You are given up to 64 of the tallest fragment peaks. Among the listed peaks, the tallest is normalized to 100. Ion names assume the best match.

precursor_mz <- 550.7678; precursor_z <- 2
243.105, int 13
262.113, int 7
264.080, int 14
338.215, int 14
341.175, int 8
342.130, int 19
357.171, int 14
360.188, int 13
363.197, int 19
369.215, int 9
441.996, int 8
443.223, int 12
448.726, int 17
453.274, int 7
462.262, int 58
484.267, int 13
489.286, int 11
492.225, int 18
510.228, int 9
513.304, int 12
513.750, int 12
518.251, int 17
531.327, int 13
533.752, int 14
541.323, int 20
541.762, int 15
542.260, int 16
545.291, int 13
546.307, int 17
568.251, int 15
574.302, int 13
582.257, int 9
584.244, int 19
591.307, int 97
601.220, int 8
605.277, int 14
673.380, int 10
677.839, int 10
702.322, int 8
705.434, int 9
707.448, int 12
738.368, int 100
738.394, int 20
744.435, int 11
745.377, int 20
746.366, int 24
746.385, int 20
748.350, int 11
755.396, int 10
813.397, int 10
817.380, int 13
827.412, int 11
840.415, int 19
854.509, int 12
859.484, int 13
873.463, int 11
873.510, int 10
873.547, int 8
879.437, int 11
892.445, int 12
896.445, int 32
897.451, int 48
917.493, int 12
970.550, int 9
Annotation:
y3 363.197
y4 462.262
y5 591.307
y6 738.368
y8 896.445
y8(2+) 448.726
b5 510.228
y9-NH3(2+) 513.750
b5-H2O 492.225
p-H2O(2+) 541.762
p-NH3(2+) 542.260
Candidates, best first:
- GFGTFEVSTR (99%)
PTMs: none; Formula: C49H73N13O16; Error: -8.0 ppm; Backbone bonds with an ion: 5 of 9; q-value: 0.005; Measured neutral mass: 1099.521 Da; Specificity: one end was not made by the enzyme

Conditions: The peptides result from digestion with trypsin.